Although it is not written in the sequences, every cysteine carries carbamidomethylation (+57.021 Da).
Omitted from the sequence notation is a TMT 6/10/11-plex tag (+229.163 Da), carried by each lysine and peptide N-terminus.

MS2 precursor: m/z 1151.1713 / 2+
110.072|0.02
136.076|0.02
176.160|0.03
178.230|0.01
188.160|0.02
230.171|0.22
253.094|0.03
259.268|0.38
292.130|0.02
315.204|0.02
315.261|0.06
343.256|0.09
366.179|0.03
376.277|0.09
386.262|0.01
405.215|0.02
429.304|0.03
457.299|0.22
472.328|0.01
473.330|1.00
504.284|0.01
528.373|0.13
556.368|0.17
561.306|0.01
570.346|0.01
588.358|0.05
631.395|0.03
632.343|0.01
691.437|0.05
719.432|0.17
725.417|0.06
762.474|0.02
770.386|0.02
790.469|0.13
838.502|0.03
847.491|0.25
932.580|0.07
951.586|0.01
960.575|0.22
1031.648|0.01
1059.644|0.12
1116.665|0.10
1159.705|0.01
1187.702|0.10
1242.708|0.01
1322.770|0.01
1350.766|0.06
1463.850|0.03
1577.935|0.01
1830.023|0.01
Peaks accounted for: 110.07 -> Imm-H | 136.08 -> Imm-Y | 230.17 -> whole tag | 253.09 -> int(HD) | 292.13 -> int(YAG) | 315.26 -> a1 | 343.26 -> b1 | 366.18 -> int(IHD) | 376.28 -> y1 | 405.22 -> int(YAGL) | 429.30 -> a2 | 457.30 -> b2 | 473.33 -> y2 | 528.37 -> a3 | 556.37 -> b3 | 570.35 -> y3-H2O | 588.36 -> y3 | 691.44 -> a4 | 719.43 -> b4 | 725.42 -> y4 | 762.47 -> a5 | 790.47 -> b5 | 838.50 -> y5 | 847.49 -> b6 | 932.58 -> a7 | 951.59 -> y6 | 960.58 -> b7 | 1031.65 -> a8 | 1059.64 -> b8 | 1116.67 -> b9 | 1159.71 -> a10 | 1187.70 -> b10 | 1242.71 -> y9 | 1322.77 -> a11 | 1350.77 -> b11 | 1463.85 -> b12
Candidate: LNVYAGLVGAYIIHDPK (0.99)
Modified residues: only the fixed ones; Monoisotopic mass: 2300.3298 Da; Mass error: -0.8 ppm; Intensity explained: 86%; Bonds covered: 16 of 16; From protein: Laccase (cotA, P07788); Protein's organism: Bacillus subtilis; Precursor neutral mass: 2300.328 Da; Order not fixed by the main ion series: none

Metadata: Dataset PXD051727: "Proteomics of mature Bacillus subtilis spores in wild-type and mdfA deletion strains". Sampled organism(s): Bacillus subtilis PY79. Sample conditions: strain: PY79; material: mature spores; extract: high pH reversed-phase peptide fraction; fraction: 7. Proteolytic enzyme: trypsin. The peptides were measured on Orbitrap Fusion.